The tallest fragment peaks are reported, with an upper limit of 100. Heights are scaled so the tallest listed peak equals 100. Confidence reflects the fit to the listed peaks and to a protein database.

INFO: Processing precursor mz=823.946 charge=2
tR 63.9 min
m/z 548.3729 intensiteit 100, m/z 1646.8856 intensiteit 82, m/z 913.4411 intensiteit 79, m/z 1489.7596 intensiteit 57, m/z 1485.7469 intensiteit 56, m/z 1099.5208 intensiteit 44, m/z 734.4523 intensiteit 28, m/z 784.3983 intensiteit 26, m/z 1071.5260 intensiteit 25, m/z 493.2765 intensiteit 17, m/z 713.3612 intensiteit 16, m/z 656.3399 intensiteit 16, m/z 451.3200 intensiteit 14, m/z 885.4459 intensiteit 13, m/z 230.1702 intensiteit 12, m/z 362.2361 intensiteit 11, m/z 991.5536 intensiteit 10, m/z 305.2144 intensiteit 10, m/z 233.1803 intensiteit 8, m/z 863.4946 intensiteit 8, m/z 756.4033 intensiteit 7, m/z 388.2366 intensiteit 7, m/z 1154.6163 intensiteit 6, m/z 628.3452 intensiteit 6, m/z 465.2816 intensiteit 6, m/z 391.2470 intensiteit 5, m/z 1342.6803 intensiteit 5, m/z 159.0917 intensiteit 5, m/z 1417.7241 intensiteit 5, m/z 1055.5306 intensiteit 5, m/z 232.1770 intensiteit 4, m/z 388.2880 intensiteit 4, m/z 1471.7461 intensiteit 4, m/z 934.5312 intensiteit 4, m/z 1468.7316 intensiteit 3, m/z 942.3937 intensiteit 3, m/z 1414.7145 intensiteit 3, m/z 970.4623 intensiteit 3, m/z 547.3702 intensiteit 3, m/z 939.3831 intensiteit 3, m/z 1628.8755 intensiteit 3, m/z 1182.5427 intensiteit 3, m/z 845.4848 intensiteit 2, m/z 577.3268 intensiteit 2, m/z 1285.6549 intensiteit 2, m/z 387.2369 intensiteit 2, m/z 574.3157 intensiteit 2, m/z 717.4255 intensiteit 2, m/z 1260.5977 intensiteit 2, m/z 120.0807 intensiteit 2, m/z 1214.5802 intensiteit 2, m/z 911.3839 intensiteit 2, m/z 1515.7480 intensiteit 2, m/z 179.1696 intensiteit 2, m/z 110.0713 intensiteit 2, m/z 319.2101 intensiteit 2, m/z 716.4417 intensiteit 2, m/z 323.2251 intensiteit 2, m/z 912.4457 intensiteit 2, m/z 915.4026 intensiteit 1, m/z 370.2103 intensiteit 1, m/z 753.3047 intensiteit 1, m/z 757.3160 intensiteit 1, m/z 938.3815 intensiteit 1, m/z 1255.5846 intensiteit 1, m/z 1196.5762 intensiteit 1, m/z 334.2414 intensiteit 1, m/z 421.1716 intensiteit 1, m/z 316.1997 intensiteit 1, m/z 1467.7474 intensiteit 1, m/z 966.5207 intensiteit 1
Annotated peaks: y1 +K[TMTpro] = 451.32, y2 +P = 548.37, y3 +W = 734.45, y4 +E = 863.49, y5 +A = 934.53, y6 +G = 991.55, y7 +Y = 1154.62, y8 +M = 1285.65, b1 +[TMTpro]-G = 362.24, b2 +M = 493.28, b3 +Y = 656.34, b4 +G = 713.36, b5 +A = 784.40, b6 +E = 913.44, b7 +W = 1099.52, b8 +P = 1196.58, y3-H2O = 716.44, y3-NH3 = 717.43, y4-H2O = 845.48, a1 = 334.24, a2 = 465.28, a3 = 628.35, a5 = 756.40, a6 = 885.45, a7 = 1071.53, precursor = 1646.89, internal-YGAE = 421.17, immonium W = 159.09, whole tag = 305.21
Ranking:
1. [TMTpro]-GMYGAEWPK[TMTpro] 99%
Modified residues: a TMTpro tag on the N-terminus and a TMTpro tag on K9; Elemental formula: C64[13C]14H117N13[15N]4O19S; Calculated monoisotopic mass: 1645.8783 Da; Share of listed intensity explained: 70%; Bond coverage: 8 of 8; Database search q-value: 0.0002; Protein match: Glycolipid transfer protein (GLTP, B0BNM9); Neutral mass: 1645.877 Da; Residues whose order the peaks leave open: none

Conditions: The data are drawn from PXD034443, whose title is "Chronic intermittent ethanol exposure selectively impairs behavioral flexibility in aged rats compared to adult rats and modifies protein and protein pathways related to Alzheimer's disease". Material from Rattus norvegicus was analysed. Enzymatic digestion was performed using trypsin. Instrument used: Q Exactive HF.